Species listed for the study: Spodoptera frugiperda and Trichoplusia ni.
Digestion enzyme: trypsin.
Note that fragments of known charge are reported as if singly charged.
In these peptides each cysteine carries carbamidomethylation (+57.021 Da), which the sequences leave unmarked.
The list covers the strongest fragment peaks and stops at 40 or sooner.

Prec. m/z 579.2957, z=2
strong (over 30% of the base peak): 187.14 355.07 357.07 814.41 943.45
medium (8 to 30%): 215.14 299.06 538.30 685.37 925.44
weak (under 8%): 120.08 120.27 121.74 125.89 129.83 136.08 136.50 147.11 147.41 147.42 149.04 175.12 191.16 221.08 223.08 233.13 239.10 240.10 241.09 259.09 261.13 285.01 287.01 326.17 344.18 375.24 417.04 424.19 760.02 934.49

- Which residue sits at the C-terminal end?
  Residue: arginine (R).

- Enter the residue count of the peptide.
  9 residues.

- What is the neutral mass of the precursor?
  1156.577 Da, where the mass equals 2 times (m/z − 1.00728).

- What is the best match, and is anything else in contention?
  {"TLEEFYTVR": "secure"}

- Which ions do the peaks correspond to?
  y1	175.12
y3	375.24
y4	538.30
y5	685.37
y6	814.41
y7	943.45
b2	215.14
b3	344.18
y7-H2O	925.44
b3-H2O	326.17
a2	187.14
EE internal	259.09
immonium F	120.08
immonium Y	136.08